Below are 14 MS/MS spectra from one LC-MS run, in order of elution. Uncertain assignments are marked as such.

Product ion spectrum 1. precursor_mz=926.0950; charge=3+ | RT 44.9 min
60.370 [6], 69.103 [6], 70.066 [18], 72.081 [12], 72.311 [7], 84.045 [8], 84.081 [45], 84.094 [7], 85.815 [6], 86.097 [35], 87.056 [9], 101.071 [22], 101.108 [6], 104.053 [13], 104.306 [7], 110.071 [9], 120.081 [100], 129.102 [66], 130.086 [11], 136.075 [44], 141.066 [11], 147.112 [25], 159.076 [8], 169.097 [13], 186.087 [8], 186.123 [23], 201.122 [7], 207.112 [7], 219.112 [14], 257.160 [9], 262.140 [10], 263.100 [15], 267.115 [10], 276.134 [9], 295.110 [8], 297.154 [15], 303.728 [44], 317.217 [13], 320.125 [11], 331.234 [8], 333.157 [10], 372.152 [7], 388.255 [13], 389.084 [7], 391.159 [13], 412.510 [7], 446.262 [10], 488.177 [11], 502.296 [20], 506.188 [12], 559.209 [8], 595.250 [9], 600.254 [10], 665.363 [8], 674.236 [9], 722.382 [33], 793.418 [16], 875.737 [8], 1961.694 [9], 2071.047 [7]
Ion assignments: [(147.112, "y1"), (317.217, "y3"), (388.255, "y4"), (502.296, "y5"), (665.363, "y6"), (722.382, "y7"), (793.418, "y8"), (276.134, "b3"), (391.159, "b4"), (506.188, "b5"), (129.102, "y1-H2O"), (130.086, "y1-NH3"), (488.177, "b5-H2O"), (559.209, "b6-H2O"), (674.236, "b7-NH3"), (101.071, "a2"), (169.097, "int PA"), (186.087, "int AN"), (186.123, "int GK"), (257.160, "int AGK"), (263.100, "int FD"), (267.115, "int YM-CO"), (295.110, "int YM"), (297.154, "int PAQ"), (320.125, "int GFD"), (372.152, "int DANA"), (70.066, "imm(P)"), (84.045, "imm(Q-NH3)"), (84.081, "imm(K-NH3)"), (86.097, "imm(L/I)"), (87.056, "imm(N)"), (101.108, "imm(K)"), (104.053, "imm(M)"), (120.081, "imm(F)"), (136.075, "imm(Y)")]
Possible peptides: {"AGFDDANAGKPAQSTDAAYMAGYNAGLK isolated at M+1": "90%"}
Modifications: none | Calculated mass: 2774.2606 Da | Matched intensity: 74% | Measured neutral mass: 2775.263 Da (M+1 peak)

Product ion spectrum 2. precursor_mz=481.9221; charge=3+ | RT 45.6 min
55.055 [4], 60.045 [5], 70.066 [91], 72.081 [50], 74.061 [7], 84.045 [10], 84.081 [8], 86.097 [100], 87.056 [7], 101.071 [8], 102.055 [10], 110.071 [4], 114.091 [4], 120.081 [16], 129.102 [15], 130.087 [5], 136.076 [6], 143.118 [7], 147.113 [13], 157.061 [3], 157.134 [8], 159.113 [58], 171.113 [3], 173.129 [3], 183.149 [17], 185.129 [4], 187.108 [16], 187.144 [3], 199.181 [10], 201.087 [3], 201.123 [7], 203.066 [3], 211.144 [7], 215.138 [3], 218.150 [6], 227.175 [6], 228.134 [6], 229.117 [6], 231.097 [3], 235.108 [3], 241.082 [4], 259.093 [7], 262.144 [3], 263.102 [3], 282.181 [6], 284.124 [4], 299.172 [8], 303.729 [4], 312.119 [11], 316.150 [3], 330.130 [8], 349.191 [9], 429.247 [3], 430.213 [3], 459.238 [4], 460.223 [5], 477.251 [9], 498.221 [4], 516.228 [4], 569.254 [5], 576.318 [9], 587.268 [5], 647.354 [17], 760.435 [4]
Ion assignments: [(147.113, "y1"), (74.061, "y1²⁺"), (218.150, "y2"), (349.191, "y3"), (477.251, "y4"), (576.318, "y5"), (647.354, "y6"), (760.435, "y7"), (429.247, "y8²⁺"), (187.108, "b2"), (316.150, "b3"), (516.228, "b5"), (587.268, "b6"), (129.102, "y1-H2O"), (130.087, "y1-NH3"), (201.123, "y2-NH3"), (459.238, "y4-H2O"), (460.223, "y4-NH3"), (498.221, "b5-H2O"), (569.254, "b6-H2O"), (60.045, "a1"), (159.113, "a2"), (143.118, "int AV-CO"), (157.134, "int LA-CO"), (171.113, "int AV"), (183.149, "int PL-CO"), (185.129, "int LA"), (201.087, "int EA"), (211.144, "int PL"), (228.134, "int VQ"), (229.117, "int VE"), (231.097, "int EE-CO"), (241.082, "int EE-H2O"), (259.093, "int EE"), (282.181, "int APL"), (299.172, "int AVQ"), (312.119, "int EEA-H2O"), (330.130, "int EEA"), (430.213, "int AVQM"), (70.066, "imm(P)"), (72.081, "imm(V)"), (84.045, "imm(E-H2O)"), (84.081, "imm(K-NH3)"), (86.097, "imm(L/I)"), (101.071, "imm(Q)"), (102.055, "imm(E)")]
Possible peptides: {"SVEEAAPLAVQMAK": "99%"}
Modifications: none | Calculated mass: 1442.7439 Da | Matched intensity: 87% | Protein: UDP-N-acetylmuramoylalanine--D-glutamate ligase (murD, A0ABM9MP43) | Measured neutral mass: 1442.744 Da

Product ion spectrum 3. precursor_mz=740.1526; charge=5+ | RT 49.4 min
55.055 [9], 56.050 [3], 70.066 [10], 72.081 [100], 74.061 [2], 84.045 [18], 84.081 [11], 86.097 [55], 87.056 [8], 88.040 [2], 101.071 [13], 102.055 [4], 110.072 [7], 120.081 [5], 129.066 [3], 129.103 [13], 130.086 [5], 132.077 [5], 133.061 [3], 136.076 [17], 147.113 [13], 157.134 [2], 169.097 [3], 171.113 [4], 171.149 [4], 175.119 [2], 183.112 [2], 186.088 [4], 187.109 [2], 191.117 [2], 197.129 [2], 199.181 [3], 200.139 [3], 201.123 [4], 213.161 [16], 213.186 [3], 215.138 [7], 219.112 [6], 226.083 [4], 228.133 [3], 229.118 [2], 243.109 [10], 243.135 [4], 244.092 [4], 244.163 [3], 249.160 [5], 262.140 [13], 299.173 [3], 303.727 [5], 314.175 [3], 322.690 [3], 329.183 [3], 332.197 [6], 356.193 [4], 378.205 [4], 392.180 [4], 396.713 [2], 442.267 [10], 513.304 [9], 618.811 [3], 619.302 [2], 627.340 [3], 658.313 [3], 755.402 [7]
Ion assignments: [(147.113, "y1"), (74.061, "y1²⁺"), (262.140, "y2"), (200.139, "b2"), (329.183, "b3"), (442.267, "b4"), (513.304, "b5"), (627.340, "b6"), (314.175, "b6²⁺"), (755.402, "b7"), (378.205, "b7²⁺"), (129.103, "y1-H2O"), (130.086, "y1-NH3"), (183.112, "b2-NH3"), (186.088, "int AN"), (201.123, "int IS"), (215.138, "int EL-CO"), (228.133, "int QV"), (229.118, "int DI"), (243.109, "int NQ"), (243.135, "int EL"), (244.092, "int DQ"), (299.173, "int LAN"), (72.081, "imm(V)"), (84.045, "imm(E-H2O)"), (84.081, "imm(K-NH3)"), (86.097, "imm(L/I)"), (87.056, "imm(N)"), (88.040, "imm(D)"), (101.071, "imm(Q)"), (102.055, "imm(E)"), (110.072, "imm(H)")]
Possible peptides: {"KAELANQVVDQEDQDRNDIEISEHDLSLNDDK isolated at M+1": "85%"}
Modifications: none | Calculated mass: 3694.7194 Da | Matched intensity: 70% | Protein: YtxH domain-containing protein (FTRO_0060130, A0A3F3H3V3) | Measured neutral mass: 3695.727 Da (M+1 peak)

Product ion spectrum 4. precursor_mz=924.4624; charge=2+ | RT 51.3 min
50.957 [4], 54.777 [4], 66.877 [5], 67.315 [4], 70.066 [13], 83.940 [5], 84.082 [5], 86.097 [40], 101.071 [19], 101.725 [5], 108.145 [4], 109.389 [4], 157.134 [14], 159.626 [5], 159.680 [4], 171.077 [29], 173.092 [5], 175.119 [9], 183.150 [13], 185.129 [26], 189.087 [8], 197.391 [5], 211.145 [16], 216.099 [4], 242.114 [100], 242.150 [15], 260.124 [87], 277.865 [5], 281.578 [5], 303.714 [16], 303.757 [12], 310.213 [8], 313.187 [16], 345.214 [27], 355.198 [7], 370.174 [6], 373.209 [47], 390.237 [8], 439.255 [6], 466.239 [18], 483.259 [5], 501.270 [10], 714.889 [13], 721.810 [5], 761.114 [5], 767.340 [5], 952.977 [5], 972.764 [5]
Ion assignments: [(175.119, "y1"), (466.239, "y3"), (767.340, "y6"), (189.087, "b2"), (260.124, "b3"), (373.209, "b4"), (501.270, "b5"), (171.077, "b2-H2O"), (242.114, "b3-H2O"), (355.198, "b4-H2O"), (483.259, "b5-H2O"), (345.214, "a4"), (157.134, "int AL-CO"), (173.092, "int TA"), (183.150, "int PL-CO"), (185.129, "int AL"), (211.145, "int PL"), (242.150, "int LQ"), (310.213, "int PLV"), (313.187, "int ALQ"), (439.255, "int PLVE"), (70.066, "imm(P)"), (86.097, "imm(L/I)"), (101.071, "imm(Q)")]
Possible peptides: {"STALQPLVEAAGEDYQR": "80%"}
Measured neutral mass: 1846.910 Da

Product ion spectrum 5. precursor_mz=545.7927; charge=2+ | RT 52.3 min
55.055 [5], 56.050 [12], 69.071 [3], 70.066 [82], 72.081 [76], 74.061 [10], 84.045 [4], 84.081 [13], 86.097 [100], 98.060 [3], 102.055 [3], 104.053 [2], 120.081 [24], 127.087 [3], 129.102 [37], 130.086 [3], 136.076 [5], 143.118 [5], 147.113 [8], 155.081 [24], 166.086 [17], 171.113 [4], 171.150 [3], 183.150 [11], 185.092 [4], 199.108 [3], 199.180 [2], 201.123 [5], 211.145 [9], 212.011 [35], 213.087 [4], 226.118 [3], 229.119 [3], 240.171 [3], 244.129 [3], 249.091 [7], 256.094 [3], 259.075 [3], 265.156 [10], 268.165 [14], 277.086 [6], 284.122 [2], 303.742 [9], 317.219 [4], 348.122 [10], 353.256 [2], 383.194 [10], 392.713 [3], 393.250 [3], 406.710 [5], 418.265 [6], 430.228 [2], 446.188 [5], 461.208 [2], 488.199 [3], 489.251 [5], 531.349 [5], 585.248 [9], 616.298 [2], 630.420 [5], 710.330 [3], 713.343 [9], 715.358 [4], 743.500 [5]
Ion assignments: [(166.086, "y1"), (265.156, "y2"), (393.250, "y3"), (710.330, "y6"), (489.251, "y9²⁺"), (211.145, "b2"), (268.165, "b3"), (183.150, "a2"), (240.171, "a3"), (127.087, "int PG-CO"), (143.118, "int GI-CO"), (155.081, "int PG"), (171.113, "int GI"), (201.123, "int ID-CO"), (229.119, "int ID"), (244.129, "int DK"), (383.194, "int PGID"), (430.228, "int SDKV"), (446.188, "int DSDK"), (70.066, "imm(P)"), (72.081, "imm(V)"), (84.081, "imm(K-NH3)"), (86.097, "imm(L/I)"), (120.081, "imm(F)")]
Possible peptides: {"IPGIDSDKVF": "70%"}
Measured neutral mass: 1089.571 Da

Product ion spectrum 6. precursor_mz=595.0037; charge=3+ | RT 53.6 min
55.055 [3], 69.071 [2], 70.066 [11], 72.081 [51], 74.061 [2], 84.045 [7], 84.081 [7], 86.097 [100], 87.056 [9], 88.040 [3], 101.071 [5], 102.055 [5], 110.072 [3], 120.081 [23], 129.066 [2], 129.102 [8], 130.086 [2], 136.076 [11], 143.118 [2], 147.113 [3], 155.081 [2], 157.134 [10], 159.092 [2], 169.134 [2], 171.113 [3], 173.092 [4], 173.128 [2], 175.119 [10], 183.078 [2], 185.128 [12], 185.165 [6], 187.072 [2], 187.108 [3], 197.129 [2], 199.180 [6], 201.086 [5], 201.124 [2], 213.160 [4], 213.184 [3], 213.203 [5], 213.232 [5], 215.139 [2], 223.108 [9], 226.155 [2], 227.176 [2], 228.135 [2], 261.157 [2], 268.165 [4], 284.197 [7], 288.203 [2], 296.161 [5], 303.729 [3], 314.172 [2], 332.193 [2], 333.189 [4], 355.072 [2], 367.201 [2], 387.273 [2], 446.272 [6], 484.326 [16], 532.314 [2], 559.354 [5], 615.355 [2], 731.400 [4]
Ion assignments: [(175.119, "y1"), (288.203, "y2"), (387.273, "y3"), (484.326, "y4"), (226.155, "b2"), (615.355, "b5"), (169.134, "int PV-CO"), (185.165, "int VL-CO"), (197.129, "int PV"), (199.180, "int LL-CO"), (213.160, "int VL"), (227.176, "int LL"), (70.066, "imm(P)"), (72.081, "imm(V)"), (84.045, "imm(E-H2O)"), (84.081, "imm(K-NH3)"), (86.097, "imm(L/I)"), (87.056, "imm(N)"), (88.040, "imm(D)"), (101.071, "imm(Q)"), (102.055, "imm(E)"), (120.081, "imm(F)")]
Possible peptides: {"KPFELLDVNNQPVLR isolated at M+1": "35%"}
Measured neutral mass: 1781.989 Da (M+1 peak)

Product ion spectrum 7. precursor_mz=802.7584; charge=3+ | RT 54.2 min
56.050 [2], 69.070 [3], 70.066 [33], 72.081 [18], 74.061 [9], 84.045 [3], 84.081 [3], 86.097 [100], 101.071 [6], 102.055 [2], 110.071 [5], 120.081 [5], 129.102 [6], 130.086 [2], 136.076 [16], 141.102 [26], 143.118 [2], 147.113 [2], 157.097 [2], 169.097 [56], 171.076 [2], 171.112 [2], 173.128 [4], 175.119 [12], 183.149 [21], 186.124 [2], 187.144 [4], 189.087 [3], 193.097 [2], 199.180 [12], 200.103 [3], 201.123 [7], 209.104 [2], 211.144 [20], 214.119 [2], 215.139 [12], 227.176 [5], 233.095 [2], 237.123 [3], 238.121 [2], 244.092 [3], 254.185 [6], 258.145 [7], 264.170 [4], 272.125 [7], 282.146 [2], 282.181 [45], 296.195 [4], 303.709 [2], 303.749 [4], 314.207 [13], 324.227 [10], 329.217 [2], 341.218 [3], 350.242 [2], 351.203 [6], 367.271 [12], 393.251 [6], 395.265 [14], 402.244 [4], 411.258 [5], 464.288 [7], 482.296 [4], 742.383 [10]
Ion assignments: [(175.119, "y1"), (402.244, "y3"), (742.383, "y6"), (169.097, "b2"), (282.181, "b3"), (395.265, "b4"), (482.296, "b5"), (264.170, "b3-H2O"), (464.288, "b5-H2O"), (141.102, "a2"), (254.185, "a3"), (367.271, "a4"), (129.102, "int GV-CO"), (143.118, "int LG-CO"), (157.097, "int GV"), (171.112, "int LG"), (173.128, "int IS-CO"), (183.149, "int PI-CO"), (199.180, "int II-CO"), (201.123, "int IS"), (209.104, "int HA"), (211.144, "int PI"), (214.119, "int GVG"), (227.176, "int II"), (244.092, "int NE"), (258.145, "int SLG"), (296.195, "int IIS-H2O"), (314.207, "int IIS"), (324.227, "int PII"), (411.258, "int PIIS"), (70.066, "imm(P)"), (72.081, "imm(V)"), (84.045, "imm(E-H2O)"), (86.097, "imm(L/I)"), (101.071, "imm(Q)"), (102.055, "imm(E)"), (110.071, "imm(H)"), (136.076, "imm(Y)")]
Possible peptides: {"APIISLGVGYQGALDHAPNENIR isolated at M+1": "70%"}
Measured neutral mass: 2405.253 Da (M+1 peak)

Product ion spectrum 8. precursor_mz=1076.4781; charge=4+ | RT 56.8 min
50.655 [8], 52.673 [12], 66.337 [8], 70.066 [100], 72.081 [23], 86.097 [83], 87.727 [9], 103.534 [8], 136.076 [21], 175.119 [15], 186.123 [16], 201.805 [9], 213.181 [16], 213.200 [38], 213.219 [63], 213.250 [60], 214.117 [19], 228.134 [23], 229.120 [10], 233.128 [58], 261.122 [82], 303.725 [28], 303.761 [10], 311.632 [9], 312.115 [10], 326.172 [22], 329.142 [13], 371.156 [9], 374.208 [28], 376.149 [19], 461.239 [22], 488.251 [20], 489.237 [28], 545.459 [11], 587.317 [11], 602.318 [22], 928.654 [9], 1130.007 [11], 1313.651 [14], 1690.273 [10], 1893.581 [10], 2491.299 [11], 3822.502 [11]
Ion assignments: [(175.119, "y1"), (229.120, "b2"), (326.172, "b3"), (489.237, "b4"), (602.318, "b5"), (1690.273, "b31²⁺"), (461.239, "a4"), (371.156, "int DPGT"), (374.208, "int PYI"), (376.149, "int DPY"), (488.251, "int PYIN"), (587.317, "int PYINV"), (70.066, "imm(P)"), (72.081, "imm(V)"), (86.097, "imm(L/I)"), (136.076, "imm(Y)")]
Possible peptides: {"LDPYINVDPGTMSPYQHGETYVTGDGLETDLDM(+15.99)GHYER isolated at M+1": "45%", "LDPYINVDPGTM(+15.99)SPYQHGETYVTGDGLETDLDMGHYER isolated at M+1": "10%"}
Measured neutral mass: 4301.883 Da (M+1 peak)

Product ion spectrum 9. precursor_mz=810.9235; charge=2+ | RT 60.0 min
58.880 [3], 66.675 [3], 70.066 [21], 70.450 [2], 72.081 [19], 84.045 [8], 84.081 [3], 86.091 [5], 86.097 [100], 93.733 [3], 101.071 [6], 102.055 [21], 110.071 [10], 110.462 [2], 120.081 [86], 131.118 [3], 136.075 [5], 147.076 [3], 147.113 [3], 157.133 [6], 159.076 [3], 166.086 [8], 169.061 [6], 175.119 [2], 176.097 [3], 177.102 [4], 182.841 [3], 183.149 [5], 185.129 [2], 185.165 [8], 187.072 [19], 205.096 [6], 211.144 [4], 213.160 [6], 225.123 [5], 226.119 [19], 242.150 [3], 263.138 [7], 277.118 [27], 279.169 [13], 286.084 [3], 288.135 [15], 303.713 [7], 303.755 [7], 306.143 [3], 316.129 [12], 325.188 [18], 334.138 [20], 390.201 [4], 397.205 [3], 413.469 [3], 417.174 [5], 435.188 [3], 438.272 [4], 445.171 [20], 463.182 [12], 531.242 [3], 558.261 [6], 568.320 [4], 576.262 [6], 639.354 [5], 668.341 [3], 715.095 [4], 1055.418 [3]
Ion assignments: [(166.086, "y1"), (279.169, "y2"), (187.072, "b2"), (334.138, "b3"), (463.182, "b4"), (576.262, "b5"), (169.061, "b2-H2O"), (316.129, "b3-H2O"), (445.171, "b4-H2O"), (558.261, "b5-H2O"), (102.055, "a1"), (159.076, "a2"), (306.143, "a3"), (435.188, "a4"), (177.102, "int GF-CO"), (185.165, "int VI-CO"), (205.096, "int GF"), (213.160, "int VI"), (226.119, "int PQ"), (242.150, "int LQ"), (277.118, "int FE"), (325.188, "int PQV"), (390.201, "int FEL"), (438.272, "int PQVI"), (70.066, "imm(P)"), (72.081, "imm(V)"), (84.045, "imm(E-H2O)"), (86.097, "imm(L/I)"), (101.071, "imm(Q)"), (120.081, "imm(F)")]
Possible peptides: {"EGFELQASRPQVIF": "50%"}
Measured neutral mass: 1619.832 Da

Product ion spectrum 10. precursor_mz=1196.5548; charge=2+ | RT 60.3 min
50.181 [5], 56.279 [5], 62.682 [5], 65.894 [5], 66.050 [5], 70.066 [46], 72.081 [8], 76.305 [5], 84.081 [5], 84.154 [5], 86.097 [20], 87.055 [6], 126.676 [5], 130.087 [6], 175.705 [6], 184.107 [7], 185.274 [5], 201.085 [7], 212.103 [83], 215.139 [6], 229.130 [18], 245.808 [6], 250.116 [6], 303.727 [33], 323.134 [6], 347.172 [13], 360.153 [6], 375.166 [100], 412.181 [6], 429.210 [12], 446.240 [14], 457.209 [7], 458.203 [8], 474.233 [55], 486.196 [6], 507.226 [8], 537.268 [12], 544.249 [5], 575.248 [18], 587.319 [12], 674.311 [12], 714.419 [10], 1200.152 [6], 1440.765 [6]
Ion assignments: [(537.268, "y4"), (201.085, "b2"), (412.181, "b4"), (575.248, "b5"), (674.311, "b6"), (130.087, "y1-NH3"), (360.153, "int PFD"), (375.166, "int PNY"), (474.233, "int PNYV"), (587.319, "int PNYVI"), (70.066, "imm(P)"), (72.081, "imm(V)"), (84.081, "imm(K-NH3)"), (86.097, "imm(L/I)"), (87.055, "imm(N)")]
Possible peptides: {"AEPNYVISTDATYAPFDFQDK": "75%"}
Measured neutral mass: 2391.095 Da

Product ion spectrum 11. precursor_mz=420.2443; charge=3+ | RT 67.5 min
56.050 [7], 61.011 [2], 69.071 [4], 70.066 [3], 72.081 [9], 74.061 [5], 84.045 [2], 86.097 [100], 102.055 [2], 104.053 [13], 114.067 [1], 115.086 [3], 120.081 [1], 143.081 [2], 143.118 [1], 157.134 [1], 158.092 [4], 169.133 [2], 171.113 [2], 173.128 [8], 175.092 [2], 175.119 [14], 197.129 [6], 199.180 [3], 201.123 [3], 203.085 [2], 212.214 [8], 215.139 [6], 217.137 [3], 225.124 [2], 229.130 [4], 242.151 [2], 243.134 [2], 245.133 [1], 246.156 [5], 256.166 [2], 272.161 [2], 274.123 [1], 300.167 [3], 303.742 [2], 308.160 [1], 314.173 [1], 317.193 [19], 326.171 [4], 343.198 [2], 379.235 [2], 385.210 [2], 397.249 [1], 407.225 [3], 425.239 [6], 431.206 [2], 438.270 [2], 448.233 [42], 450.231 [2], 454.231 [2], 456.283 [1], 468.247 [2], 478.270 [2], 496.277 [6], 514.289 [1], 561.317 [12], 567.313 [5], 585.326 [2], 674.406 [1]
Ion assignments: [(175.119, "y1"), (246.156, "y2"), (317.193, "y3"), (448.233, "y4"), (561.317, "y5"), (674.406, "y6"), (243.134, "b2"), (514.289, "b5"), (585.326, "b6"), (158.092, "y1-NH3"), (229.130, "y2-NH3"), (300.167, "y3-NH3"), (431.206, "y4-NH3"), (225.124, "b2-H2O"), (326.171, "b3-H2O"), (425.239, "b4-H2O"), (496.277, "b5-H2O"), (567.313, "b6-H2O"), (102.055, "a1"), (215.139, "a2"), (115.086, "int AA-CO"), (143.081, "int AA"), (143.118, "int VA-CO"), (171.113, "int VA"), (173.128, "int TV-CO"), (175.092, "int MA-CO"), (201.123, "int TV"), (203.085, "int MA"), (217.137, "int IM-CO"), (242.151, "int VAA"), (245.133, "int IM"), (256.166, "int AAL"), (272.161, "int TVA"), (274.123, "int MAA"), (343.198, "int TVAA"), (72.081, "imm(V)"), (74.061, "imm(T)"), (84.045, "imm(E-H2O)"), (86.097, "imm(L/I)"), (104.053, "imm(M)")]
Possible peptides: {"ELTVAALIMAAR": "99%"}
Modifications: none | Calculated mass: 1257.7115 Da | Matched intensity: 83% | Measured neutral mass: 1257.711 Da

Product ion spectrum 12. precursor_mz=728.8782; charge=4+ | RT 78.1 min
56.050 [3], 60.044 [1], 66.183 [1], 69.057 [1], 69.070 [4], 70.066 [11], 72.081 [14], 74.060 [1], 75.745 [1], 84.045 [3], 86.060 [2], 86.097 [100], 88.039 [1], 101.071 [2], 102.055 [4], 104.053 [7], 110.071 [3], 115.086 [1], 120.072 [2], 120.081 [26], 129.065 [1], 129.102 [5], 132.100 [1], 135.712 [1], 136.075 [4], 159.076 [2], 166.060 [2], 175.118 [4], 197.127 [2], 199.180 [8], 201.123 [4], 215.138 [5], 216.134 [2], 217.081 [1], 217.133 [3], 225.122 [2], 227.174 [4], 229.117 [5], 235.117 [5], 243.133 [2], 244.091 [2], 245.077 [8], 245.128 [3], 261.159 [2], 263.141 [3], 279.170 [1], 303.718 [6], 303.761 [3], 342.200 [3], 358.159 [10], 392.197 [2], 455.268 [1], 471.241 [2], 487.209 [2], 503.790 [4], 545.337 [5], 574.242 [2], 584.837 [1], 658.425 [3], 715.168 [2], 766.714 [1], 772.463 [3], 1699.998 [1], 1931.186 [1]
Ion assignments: [(175.118, "y1"), (545.337, "y5"), (658.425, "y6"), (772.463, "y7"), (455.268, "y8²⁺"), (503.790, "y9²⁺"), (216.134, "b2"), (574.242, "b5"), (60.044, "a1"), (199.180, "int LI-CO"), (201.123, "int SI"), (215.138, "int EI-CO"), (217.081, "int ED-CO"), (217.133, "int PF-CO"), (225.122, "int EI-H2O"), (227.174, "int LI"), (229.117, "int LD"), (235.117, "int PH"), (243.133, "int EI"), (244.091, "int NE"), (245.077, "int ED"), (245.128, "int PF"), (261.159, "int FL"), (342.200, "int ILD"), (358.159, "int LDE"), (392.197, "int PFF"), (471.241, "int ILDE"), (487.209, "int KNED"), (70.066, "imm(P)"), (84.045, "imm(E-H2O)"), (86.097, "imm(L/I)"), (88.039, "imm(D)"), (102.055, "imm(E)"), (110.071, "imm(H)"), (120.081, "imm(F)")]
Possible peptides: {"SKNEDPFFLILDEIEDPHNLGSILR isolated at M+1": "90%"}
Modifications: none | Calculated mass: 2910.4763 Da | Matched intensity: 76% | Protein: rRNA methylase (FTRO_0070710, A0A3F3H4F4) | Measured neutral mass: 2911.484 Da (M+1 peak)

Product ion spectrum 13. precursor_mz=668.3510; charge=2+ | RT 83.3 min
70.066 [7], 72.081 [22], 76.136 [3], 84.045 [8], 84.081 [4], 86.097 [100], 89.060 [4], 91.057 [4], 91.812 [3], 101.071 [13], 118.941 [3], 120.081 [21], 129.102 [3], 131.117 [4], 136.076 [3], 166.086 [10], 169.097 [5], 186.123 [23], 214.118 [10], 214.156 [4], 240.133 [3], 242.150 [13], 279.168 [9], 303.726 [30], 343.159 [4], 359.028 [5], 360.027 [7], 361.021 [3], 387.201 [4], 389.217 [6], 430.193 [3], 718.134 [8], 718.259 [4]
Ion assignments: [(166.086, "y1"), (279.168, "y2"), (214.118, "b2"), (343.159, "b3"), (430.193, "b4"), (389.217, "y3-H2O"), (186.123, "a2"), (169.097, "int PA"), (214.156, "int LQ-CO"), (240.133, "int PAA"), (242.150, "int LQ"), (387.201, "int PAAF"), (70.066, "imm(P)"), (72.081, "imm(V)"), (84.045, "imm(E-H2O)"), (86.097, "imm(L/I)"), (101.071, "imm(Q)"), (120.081, "imm(F)")]
Possible peptides: {"NVESPAAFLQLF": "75%"}
Measured neutral mass: 1334.687 Da

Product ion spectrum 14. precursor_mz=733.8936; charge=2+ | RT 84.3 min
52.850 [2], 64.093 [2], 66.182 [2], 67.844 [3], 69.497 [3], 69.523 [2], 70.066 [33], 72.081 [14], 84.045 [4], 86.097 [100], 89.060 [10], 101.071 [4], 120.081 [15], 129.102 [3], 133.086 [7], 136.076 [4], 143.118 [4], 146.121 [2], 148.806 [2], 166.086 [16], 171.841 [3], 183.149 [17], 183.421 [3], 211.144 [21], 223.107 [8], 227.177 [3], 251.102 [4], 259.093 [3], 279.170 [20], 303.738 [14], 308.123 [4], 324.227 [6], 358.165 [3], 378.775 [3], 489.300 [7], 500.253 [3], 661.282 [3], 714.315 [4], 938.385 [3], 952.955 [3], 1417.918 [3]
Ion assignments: [(166.086, "y1"), (279.170, "y2"), (489.300, "y4"), (251.102, "b2"), (308.123, "b3"), (661.282, "b6-H2O"), (223.107, "a2"), (183.149, "int IP-CO"), (211.144, "int IP"), (259.093, "int EE"), (324.227, "int IPI"), (70.066, "imm(P)"), (72.081, "imm(V)"), (84.045, "imm(E-H2O)"), (86.097, "imm(L/I)"), (120.081, "imm(F)"), (136.076, "imm(Y)")]
Possible peptides: {"SYGIEEVSIPILF": "65%"}
Measured neutral mass: 1465.773 Da

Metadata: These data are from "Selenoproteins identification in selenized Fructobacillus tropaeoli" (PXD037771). Taxonomy: Fructobacillus tropaeoli. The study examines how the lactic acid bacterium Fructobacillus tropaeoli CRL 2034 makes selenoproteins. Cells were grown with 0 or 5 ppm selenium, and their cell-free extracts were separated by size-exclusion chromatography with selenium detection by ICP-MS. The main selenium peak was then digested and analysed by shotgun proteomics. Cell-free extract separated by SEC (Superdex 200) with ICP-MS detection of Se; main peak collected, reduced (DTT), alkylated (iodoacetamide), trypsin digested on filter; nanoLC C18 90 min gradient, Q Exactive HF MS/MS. Sample details: strain: CRL 2034; material: cell-free extract; medium: MRSf; time: 24 h growth; extract: size-exclusion chromatography selenium peak fraction, trypsin digest. Enzyme used for proteolysis: trypsin. Instrument: Q Exactive HF (fragmentation by HCD).